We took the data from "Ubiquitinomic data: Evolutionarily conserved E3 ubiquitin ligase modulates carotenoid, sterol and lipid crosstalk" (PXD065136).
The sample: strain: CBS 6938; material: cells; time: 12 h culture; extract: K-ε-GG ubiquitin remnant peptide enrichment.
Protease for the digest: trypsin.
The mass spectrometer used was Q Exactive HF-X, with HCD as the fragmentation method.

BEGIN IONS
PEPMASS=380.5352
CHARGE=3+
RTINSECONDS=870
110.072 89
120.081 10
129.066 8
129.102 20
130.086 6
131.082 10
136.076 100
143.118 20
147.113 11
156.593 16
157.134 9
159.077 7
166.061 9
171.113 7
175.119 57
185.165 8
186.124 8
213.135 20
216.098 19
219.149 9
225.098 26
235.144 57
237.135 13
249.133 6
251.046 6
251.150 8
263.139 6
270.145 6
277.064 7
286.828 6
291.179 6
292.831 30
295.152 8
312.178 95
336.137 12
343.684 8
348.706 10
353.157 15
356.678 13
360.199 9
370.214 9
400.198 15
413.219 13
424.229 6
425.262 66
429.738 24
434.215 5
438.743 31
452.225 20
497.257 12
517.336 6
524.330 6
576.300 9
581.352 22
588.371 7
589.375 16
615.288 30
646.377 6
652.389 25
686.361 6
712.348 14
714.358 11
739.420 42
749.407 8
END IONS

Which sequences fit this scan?
TNVLSQHANR, 0.99

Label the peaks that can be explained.
imm(H) 110.072, y1 175.119, b2 216.098, y4++ 249.133, y6++ 356.678, y3 360.199, y7++ 413.219, y4 497.257, y6 712.348
Likely co-fragmented peptide: YVHSAGVIHR/3 at m/z 380.21, with b2 263.139, y2 312.178, b3 400.198, y3 425.262, y4 524.330, y5 581.352, b6 615.288, y6 652.389, b7 714.358, y7 739.420